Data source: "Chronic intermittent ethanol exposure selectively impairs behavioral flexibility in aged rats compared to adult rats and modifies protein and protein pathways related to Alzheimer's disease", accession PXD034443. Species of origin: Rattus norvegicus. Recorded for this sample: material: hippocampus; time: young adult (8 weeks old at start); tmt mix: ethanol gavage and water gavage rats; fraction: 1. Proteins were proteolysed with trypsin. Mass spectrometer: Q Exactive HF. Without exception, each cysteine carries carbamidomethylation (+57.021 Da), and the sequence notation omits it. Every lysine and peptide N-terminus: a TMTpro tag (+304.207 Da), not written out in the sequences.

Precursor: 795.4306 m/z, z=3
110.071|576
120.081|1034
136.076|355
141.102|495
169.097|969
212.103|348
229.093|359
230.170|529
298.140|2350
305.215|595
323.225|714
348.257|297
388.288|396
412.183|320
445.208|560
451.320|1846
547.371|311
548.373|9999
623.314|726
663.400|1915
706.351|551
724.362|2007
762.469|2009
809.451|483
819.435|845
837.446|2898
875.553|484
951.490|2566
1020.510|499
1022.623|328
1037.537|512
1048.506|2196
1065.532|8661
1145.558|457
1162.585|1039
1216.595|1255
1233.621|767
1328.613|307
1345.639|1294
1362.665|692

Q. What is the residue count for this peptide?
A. Number of residues: 16.

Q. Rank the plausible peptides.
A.
- TGCTINNPAEFIVDPK: 0.99

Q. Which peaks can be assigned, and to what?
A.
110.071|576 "?"
120.081|1034 "imm. F"
136.076|355 "?"
141.102|495 "int(PA-CO)"
169.097|969 "int(PA)"
212.103|348 "int(NP)"
229.093|359 "int(NN)"
230.170|529 "?"
298.140|2350 "int(PAE)"
305.215|595 "cleaved tag"
323.225|714 "?"
348.257|297 "?"
388.288|396 "?"
412.183|320 "int(NPAE)"
445.208|560 "int(PAEF)"
451.320|1846 "y1"
547.371|311 "?"
548.373|9999 "y2"
623.314|726 "b3"
663.400|1915 "y3"
706.351|551 "b4-H2O"
724.362|2007 "b4"
762.469|2009 "y4"
809.451|483 "a5"
819.435|845 "b5-H2O"
837.446|2898 "b5"
875.553|484 "y5"
951.490|2566 "b6"
1020.510|499 "?"
1022.623|328 "y6"
1037.537|512 "a7"
1048.506|2196 "b7-NH3"
1065.532|8661 "b7"
1145.558|457 "b8-NH3"
1162.585|1039 "b8"
1216.595|1255 "b9-NH3"
1233.621|767 "b9"
1328.613|307 "?"
1345.639|1294 "b10-NH3"
1362.665|692 "b10"

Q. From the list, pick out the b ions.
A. b3, b4, b5, b6, b7, b8, b9 and b10.

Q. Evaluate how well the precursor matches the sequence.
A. With a calculated m/z of 795.4307, the error comes to -0.1 ppm.

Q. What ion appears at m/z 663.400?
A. m/z 663.400 is y3: the last 3 residues (DPK), charge 1+.